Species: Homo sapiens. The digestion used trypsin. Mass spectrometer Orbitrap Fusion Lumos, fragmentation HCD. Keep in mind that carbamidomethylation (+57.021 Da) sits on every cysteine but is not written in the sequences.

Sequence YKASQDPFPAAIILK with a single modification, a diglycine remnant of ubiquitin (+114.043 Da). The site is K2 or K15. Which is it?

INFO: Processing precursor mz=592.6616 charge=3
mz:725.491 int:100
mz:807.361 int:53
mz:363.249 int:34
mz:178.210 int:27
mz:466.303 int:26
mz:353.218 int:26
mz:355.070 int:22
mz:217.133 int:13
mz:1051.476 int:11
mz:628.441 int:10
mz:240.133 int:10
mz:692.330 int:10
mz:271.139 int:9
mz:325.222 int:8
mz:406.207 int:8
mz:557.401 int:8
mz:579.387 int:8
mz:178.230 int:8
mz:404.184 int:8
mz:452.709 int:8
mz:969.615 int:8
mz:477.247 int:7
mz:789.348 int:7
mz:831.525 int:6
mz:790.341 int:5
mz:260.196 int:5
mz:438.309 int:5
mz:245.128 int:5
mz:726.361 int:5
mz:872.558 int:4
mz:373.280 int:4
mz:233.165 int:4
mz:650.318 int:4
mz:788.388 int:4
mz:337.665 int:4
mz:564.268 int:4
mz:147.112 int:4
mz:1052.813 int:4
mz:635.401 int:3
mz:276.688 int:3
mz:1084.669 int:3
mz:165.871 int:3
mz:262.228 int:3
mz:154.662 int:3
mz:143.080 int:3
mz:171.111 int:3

Position of the modification: K2. Written out: YK(gg)ASQDPFPAAIILK. Ion evidence (y(7)++ at 363.249, y(7)+ at 725.491 and b(6)+ at 807.361) fits K2, not K15.

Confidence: 99%
Ion assignments:
  725.491 y(7)+
  807.361 b(6)+
  363.249 y(7)++
  466.303 internal-PAAII
  353.218 internal-PAAI
  217.133 internal-PF-CO
  1051.476 b(8)+
  628.441 y(6)+
  240.133 internal-PAA
  692.330 b(5)+
  406.207 b(2)+
  557.401 y(5)+
  579.387 internal-PAAIIL
  404.184 b(6)++
  452.709 b(7)++
  969.615 y(9)+
  477.247 b(3)+
  789.348 b(6)-H2O+
  790.341 b(6)-NH3+
  260.196 y(2)+
  245.128 internal-PF
  872.558 y(8)+
  373.280 y(3)+
  337.665 b(5)-H2O++
  147.112 y(1)+
  143.080 internal-AA